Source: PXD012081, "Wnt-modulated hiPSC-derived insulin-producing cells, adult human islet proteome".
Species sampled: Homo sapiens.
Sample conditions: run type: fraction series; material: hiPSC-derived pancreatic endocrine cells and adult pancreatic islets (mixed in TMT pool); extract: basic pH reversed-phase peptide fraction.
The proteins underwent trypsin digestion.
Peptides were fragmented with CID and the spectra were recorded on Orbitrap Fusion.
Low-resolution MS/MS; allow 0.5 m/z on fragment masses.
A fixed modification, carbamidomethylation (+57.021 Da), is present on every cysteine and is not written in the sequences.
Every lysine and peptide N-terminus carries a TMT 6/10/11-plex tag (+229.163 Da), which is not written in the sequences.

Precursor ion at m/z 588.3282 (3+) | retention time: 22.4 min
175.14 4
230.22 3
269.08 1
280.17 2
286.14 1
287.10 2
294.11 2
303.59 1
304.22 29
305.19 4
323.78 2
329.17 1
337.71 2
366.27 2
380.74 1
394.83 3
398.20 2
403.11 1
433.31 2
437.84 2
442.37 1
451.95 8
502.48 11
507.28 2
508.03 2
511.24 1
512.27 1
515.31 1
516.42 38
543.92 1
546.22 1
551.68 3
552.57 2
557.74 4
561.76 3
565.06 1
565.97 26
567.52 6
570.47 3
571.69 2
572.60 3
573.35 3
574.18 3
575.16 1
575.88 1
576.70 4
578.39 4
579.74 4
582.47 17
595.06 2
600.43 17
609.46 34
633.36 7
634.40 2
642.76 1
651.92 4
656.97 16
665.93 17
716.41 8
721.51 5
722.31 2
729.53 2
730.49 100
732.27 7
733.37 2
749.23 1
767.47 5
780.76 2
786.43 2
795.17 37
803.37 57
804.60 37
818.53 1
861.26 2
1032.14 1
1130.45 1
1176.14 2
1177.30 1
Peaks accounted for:
y1+ 175.14
y2+ 304.22
y5+ 633.36
y6+ 732.27
b2++ 337.71
b3++ 366.27
b4++ 394.83
b5++ 451.95
b6++ 516.42
b7++ 565.97
b8++ 609.46
b9++ 665.93
b10++ 730.49
b11++ 795.17
y2-NH3+ 287.10
b8-H2O++ 600.43
b9-H2O++ 656.97
b10-H2O++ 721.51
p-H2O+++ 582.47
y5+ 13C 634.40
y6+ 13C 733.37
Shortlist:
#1 KSGGNEVSIEER | secure, 99%
Modifications: only the fixed ones; Theoretical neutral mass: 1761.9627 Da; Explained intensity: 62%; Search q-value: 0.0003; From protein: WD repeat-containing protein 43 (WDR43, Q15061); Residues: 430-441; Organism: Homo sapiens; Observed mass: 1761.963 Da